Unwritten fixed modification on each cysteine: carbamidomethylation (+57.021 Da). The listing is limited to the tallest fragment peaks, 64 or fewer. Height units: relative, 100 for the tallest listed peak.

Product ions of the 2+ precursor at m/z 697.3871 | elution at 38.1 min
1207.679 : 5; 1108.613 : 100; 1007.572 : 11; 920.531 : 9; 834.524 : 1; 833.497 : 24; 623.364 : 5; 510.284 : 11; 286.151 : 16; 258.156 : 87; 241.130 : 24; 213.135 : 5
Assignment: WVTSSPIIYSLK - 99%
PTMs: none; Formula: C67H104N14O18; Theoretical neutral mass: 1392.7653 Da; Backbone bonds with an ion: 7 of 11; Species: Corchorus olitorius; Order taken from the database: P6-I7, Y9-K12
Explained peaks: 510.284 (y4), 623.364 (y5 +I), 833.497 (y7 +PI), 920.531 (y8 +S), 1007.572 (y9 +S), 1108.613 (y10 +T), 1207.679 (y11 +V), 286.151 (b2 +WV), 258.156 (a2)

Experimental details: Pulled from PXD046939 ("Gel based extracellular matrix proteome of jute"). Source organism: Corchorus olitorius. The sample: strain: O-4; material: seedling. Cleavage enzyme: trypsin. Instrument | TripleTOF 6600.